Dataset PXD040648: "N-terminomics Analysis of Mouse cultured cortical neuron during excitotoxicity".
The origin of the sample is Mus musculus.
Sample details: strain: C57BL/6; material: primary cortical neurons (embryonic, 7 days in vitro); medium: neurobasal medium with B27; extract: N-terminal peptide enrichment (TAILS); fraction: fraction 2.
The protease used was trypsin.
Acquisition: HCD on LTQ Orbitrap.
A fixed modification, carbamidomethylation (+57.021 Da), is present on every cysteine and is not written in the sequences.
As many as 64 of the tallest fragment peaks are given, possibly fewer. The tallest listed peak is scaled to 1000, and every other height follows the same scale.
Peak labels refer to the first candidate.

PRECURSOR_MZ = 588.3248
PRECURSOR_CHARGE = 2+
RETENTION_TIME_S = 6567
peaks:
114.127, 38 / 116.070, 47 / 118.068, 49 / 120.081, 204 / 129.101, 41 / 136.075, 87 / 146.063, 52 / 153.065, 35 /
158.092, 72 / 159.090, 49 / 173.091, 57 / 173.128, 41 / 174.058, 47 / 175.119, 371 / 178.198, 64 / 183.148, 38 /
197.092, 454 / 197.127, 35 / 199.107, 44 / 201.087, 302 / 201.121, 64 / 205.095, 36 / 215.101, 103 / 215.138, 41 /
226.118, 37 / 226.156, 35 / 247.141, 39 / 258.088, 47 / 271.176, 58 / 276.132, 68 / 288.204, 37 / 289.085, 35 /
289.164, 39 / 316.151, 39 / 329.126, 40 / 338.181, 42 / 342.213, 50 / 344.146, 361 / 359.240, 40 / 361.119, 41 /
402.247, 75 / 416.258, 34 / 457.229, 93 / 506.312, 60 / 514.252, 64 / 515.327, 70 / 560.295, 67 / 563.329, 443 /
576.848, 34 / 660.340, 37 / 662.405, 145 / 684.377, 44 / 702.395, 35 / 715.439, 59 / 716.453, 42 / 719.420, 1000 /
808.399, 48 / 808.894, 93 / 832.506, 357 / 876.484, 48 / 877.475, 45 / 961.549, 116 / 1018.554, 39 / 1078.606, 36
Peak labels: 175.12 [y1+ +R], 288.20 [y2+ +L], 359.24 [y3+ +A], 506.31 [y4+ +F], 563.33 [y5+ +G], 662.41 [y6+ +V], 719.42 [y7+ +G], 832.51 [y8+ +L], 961.55 [y9+ +E], 215.10 [b2+ +[+42.0106]-TA], 344.15 [b3+ +E], 457.23 [b4+ +L], 514.25 [b5+ +G], 158.09 [y1-NH3+], 271.18 [y2-NH3+], 342.21 [y3-NH3+], 702.40 [y7-NH3+], 197.09 [b2-H2O+], 116.07 [a1+], 316.15 [a3+], 173.09 [internal-AE-CO], 201.09 [internal-AE], 120.08 [immonium F]
Shortlist:
#1 [+42.0106]-TAELGVGFALR | 99%
Precursor mass error: +0.4 ppm
Share of listed intensity explained: 70%
Bonds covered: 9 of 10
Source protein: Pyridoxal phosphate homeostasis protein (Plpbp, Q9Z2Y8)
Location: 8-18
Residues the ladder does not order: T1-A2